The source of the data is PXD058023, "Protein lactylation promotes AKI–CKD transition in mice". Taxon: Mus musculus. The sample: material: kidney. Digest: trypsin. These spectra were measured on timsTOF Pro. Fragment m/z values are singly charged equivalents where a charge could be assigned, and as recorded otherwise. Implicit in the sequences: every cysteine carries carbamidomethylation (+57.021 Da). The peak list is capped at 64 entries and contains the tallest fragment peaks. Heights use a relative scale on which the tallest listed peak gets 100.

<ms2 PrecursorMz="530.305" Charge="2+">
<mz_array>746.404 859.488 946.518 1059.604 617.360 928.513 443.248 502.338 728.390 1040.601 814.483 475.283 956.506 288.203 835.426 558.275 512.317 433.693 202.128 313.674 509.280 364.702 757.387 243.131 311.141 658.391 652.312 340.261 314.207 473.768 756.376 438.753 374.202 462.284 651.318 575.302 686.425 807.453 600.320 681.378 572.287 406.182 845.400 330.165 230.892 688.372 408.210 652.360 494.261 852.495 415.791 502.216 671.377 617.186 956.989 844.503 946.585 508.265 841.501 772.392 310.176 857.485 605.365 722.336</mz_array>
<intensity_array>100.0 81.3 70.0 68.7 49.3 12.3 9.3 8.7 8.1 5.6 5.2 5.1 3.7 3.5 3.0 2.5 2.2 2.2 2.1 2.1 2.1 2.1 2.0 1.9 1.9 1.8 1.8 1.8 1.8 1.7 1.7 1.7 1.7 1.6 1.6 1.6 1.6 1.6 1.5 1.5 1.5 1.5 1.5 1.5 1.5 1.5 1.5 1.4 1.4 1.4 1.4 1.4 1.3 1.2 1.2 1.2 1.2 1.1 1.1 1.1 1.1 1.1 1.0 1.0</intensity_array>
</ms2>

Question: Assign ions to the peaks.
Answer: y(2) +IR at 288.203; y(3) +K(+86.04) at 502.338; y(4) +D at 617.360; y(5) +E at 746.404; y(6) +I at 859.488; y(7) +S at 946.518; y(7)(2+) at 473.768; b(3) +LSI at 314.207; b(4) +E at 443.248; b(5) +D at 558.275; y(5)-H2O at 728.390; y(5)-H2O(2+) at 364.702; y(7)-H2O at 928.513; prec at 1059.604; internal IE at 243.131; internal DK(+86.04) at 330.165

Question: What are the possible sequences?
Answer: LSIEDK(+86.04)IR
How sure: 0.90
Lower-ranked matches: nothing close

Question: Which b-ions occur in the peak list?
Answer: b3, b4 and b5.

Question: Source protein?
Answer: C-1-tetrahydrofolate synthase, cytoplasmic (Mthfd1, Q922D8), residues 820 to 827.